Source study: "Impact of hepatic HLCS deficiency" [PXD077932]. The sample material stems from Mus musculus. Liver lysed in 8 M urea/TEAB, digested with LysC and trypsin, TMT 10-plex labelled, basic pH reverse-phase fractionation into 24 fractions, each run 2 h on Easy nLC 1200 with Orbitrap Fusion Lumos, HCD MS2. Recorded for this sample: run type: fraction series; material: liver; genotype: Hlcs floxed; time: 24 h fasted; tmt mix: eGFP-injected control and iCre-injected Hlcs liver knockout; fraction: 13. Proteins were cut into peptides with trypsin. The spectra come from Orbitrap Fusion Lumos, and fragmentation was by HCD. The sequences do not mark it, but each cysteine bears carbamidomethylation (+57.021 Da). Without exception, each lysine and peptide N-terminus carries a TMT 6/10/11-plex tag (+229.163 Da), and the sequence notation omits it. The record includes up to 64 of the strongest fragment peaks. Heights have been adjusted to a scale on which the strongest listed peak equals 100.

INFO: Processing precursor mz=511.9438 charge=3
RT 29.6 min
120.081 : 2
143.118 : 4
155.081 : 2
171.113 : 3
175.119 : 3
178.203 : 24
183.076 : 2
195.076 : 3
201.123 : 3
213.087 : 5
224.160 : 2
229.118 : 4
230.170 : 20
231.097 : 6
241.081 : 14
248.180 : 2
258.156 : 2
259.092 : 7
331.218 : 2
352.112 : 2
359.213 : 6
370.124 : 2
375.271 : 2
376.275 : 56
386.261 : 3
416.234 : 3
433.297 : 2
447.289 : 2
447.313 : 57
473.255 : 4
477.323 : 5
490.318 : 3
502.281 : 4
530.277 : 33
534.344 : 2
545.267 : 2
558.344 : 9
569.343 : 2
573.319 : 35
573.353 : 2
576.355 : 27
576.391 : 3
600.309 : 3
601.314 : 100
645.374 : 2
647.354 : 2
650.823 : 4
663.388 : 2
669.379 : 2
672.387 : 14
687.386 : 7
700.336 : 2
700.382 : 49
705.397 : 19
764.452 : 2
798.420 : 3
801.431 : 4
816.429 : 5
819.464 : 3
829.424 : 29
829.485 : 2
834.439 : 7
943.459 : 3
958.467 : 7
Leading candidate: EGGGAVEEEAK (99%)
Modified residues: only the fixed ones
Elemental formula: C59[13C]8H110N14[15N]2O24
Theoretical neutral mass: 1532.8088 Da
Mass error: +0.5 ppm
Explained intensity: 84%
Bond coverage: 10 of 10
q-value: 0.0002
From protein: SWI/SNF complex subunit SMARCC2 (Smarcc2, Q6PDG5)
Position in protein: 777-787
Neutral mass: 1532.810 Da
Residues the ladder does not order: none
Ion assignments:
* 143.118 = internal AV-CO
* 171.113 = internal AV
* 201.123 = internal VE-CO
* 224.160 = y2++
* 229.118 = internal VE
* 230.170 = intact tag
* 231.097 = internal EE-CO
* 241.081 = internal EE-H2O
* 259.092 = internal EE
* 331.218 = a1
* 359.213 = b1
* 376.275 = y1
* 416.234 = b2
* 447.313 = y2
* 473.255 = b3
* 502.281 = a4
* 530.277 = b4
* 558.344 = y3-H2O
* 573.319 = a5
* 576.355 = y3
* 601.314 = b5
* 672.387 = a6
* 687.386 = y4-H2O
* 700.382 = b6
* 705.397 = y4
* 801.431 = a7
* 816.429 = y5-H2O
* 829.424 = b7
* 834.439 = y5
* 958.467 = b8